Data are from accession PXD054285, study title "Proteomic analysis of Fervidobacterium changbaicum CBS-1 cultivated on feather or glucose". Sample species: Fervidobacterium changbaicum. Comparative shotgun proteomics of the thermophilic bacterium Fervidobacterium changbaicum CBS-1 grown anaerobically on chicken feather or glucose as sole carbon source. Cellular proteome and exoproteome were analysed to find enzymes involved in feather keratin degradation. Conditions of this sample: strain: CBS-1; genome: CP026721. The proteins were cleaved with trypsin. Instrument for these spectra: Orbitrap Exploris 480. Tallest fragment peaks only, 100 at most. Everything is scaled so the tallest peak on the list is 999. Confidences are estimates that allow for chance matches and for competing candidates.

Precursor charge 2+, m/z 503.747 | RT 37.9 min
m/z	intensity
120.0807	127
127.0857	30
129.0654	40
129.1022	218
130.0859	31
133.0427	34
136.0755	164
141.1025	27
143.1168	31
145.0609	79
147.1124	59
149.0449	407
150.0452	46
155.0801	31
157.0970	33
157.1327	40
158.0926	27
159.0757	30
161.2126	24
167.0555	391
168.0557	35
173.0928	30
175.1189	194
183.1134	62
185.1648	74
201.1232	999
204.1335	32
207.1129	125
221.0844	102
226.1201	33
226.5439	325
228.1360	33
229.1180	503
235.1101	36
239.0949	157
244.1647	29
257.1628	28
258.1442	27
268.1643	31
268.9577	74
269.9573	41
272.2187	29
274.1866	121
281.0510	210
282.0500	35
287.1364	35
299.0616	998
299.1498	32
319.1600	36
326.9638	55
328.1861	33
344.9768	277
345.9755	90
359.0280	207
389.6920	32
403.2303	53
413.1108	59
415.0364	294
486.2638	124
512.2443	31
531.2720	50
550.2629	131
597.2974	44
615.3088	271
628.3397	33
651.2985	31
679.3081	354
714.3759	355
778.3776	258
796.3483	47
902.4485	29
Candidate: DLVEM[+15.9949]EVR, 99%
Elemental formula: C41H71N11O16S; Calculated mass: 1005.4801 Da; Share of listed intensity explained: 38%; Bond coverage: 6 of 7; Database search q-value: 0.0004; Protein match: Elongation factor Tu (tuf, A0ABX5QRM1); Observed mass: 1005.479 Da; Peptide ends: one end was not made by the enzyme
Assignments: {"y(1)": 175.1189, "y(2)": 274.1866, "y(3)": 403.2303, "y(4)": 550.2629, "y(5)": 679.3081, "y(6)": 778.3776, "y(6)++": 389.6920, "b(2)": 229.1180, "b(3)": 328.1861, "y(1)-NH3": 158.0926, "y(2)-NH3": 257.1628, "y(4)-CH4SO": 486.2638, "y(5)-CH4SO": 615.3088, "y(6)-CH4SO": 714.3759, "a(2)": 201.1232}